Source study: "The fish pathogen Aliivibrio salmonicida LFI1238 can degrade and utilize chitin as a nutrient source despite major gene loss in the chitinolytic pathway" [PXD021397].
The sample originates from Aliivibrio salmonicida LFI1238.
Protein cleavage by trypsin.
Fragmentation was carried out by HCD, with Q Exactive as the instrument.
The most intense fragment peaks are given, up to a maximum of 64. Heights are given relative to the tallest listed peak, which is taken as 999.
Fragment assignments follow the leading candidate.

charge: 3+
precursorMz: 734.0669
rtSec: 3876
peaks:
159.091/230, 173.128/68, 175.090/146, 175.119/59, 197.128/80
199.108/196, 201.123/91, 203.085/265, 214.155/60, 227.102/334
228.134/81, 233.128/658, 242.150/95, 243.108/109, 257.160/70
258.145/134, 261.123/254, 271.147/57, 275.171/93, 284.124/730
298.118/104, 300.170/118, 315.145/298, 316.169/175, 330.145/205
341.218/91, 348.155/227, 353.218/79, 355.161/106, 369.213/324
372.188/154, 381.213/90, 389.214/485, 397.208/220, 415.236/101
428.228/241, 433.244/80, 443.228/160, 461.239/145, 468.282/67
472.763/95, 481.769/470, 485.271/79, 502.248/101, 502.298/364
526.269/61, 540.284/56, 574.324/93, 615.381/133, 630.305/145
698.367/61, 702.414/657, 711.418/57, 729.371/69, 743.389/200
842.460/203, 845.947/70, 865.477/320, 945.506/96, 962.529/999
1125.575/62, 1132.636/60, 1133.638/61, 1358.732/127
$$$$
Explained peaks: 159.091 = W immonium, 173.128 = internal SI-CO, 175.090 = a2, 197.128 = internal VP, 199.108 = internal PE-CO, 201.123 = internal SI, 203.085 = b2, 214.155 = internal QI-CO, 227.102 = internal PE, 228.134 = internal IN, 233.128 = internal PY-CO, 242.150 = internal QI, 243.108 = internal NQ, 257.160 = y2-H2O, 258.145 = y2-NH3, 261.123 = internal PY, 275.171 = y2, 284.124 = internal PEG, 300.170 = internal LW, 315.145 = internal WQ, 316.169 = b3, 330.145 = internal PYS-H2O, 341.218 = internal QIV, 348.155 = internal PYS, 372.188 = y3-NH3, 389.214 = y3, 397.208 = internal PEGL, 428.228 = internal LWQ, 433.244 = y7^2, 461.239 = internal LPYS, 472.763 = y8-H2O^2, 481.769 = y8^2, 485.271 = y4-NH3, 502.248 = b4, 502.298 = y4, 574.324 = internal PYSII, 615.381 = y5, 630.305 = b5, 702.414 = y6, 743.389 = b6, 842.460 = b7, 865.477 = y7, 945.506 = y8-NH3, 962.529 = y8, 1125.575 = b10, 1132.636 = y10, 1133.638 = y10 M+1, 1358.732 = y12
Interpretation: AMLWQIVPEGLPYSIINQK
Certainty: near certain, 99%
Molecular formula: C103H162N24O27S | Calculated monoisotopic mass: 2199.1762 Da | Explained intensity: 87% | Precursor neutral mass: 2199.179 Da